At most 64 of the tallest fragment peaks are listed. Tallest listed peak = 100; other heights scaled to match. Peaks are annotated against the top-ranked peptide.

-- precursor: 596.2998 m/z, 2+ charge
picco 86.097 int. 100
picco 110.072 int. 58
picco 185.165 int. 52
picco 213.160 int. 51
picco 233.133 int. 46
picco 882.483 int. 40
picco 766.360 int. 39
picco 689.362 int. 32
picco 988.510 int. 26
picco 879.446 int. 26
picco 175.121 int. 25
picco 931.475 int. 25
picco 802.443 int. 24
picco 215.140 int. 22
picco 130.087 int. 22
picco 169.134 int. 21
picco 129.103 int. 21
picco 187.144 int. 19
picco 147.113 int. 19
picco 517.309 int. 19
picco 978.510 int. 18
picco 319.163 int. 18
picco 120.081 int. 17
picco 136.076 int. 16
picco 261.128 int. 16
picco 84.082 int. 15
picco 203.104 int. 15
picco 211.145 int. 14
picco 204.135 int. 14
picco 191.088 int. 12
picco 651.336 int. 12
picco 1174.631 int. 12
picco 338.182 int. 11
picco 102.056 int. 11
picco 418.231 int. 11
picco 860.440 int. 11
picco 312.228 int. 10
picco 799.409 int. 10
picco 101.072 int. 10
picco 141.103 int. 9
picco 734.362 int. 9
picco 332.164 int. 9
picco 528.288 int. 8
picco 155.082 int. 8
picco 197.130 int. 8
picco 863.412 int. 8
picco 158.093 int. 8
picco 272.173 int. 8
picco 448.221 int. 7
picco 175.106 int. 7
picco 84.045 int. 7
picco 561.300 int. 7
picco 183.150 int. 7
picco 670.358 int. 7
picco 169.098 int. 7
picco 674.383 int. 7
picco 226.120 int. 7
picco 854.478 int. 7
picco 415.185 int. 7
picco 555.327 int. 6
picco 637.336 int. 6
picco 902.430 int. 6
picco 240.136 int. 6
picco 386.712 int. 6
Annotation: 84.045 = imm. E-H2O; 84.082 = imm. K-NH3; 86.097 = imm. L/I; 102.056 = imm. E; 129.103 = y1-H2O; 130.087 = y1-NH3; 147.113 = y1; 197.130 = b2-CH4SO; 204.135 = y2; 233.133 = a2; 261.128 = b2; 319.163 = y3; 332.164 = b3; 415.185 = int AEDV; 418.231 = y4; 860.440 = y8; 931.475 = y9
Ranking:
1. M(+15.99)LAEDVVVDGK (high)
Theoretical neutral mass: 1190.5853 Da
Precursor mass error: -0.2 ppm
Explained intensity: 32%
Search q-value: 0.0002
From protein: DNA-directed RNA polymerase subunit beta' (rpoC, A0ABY3Z3N9)
Species: Streptomyces rimosus
Neutral mass: 1190.585 Da
Order not fixed by the main ion series: M1-L2, E4-V7

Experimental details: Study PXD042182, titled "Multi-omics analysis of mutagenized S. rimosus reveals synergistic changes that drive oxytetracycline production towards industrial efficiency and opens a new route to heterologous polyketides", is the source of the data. Sample origin: Streptomyces rimosus subsp. rimosus. The sample: material: cells. The enzyme used for digestion was trypsin. Spectra from Q Exactive HF. Fragments with a clear isotope pattern were recalculated as singly charged ions.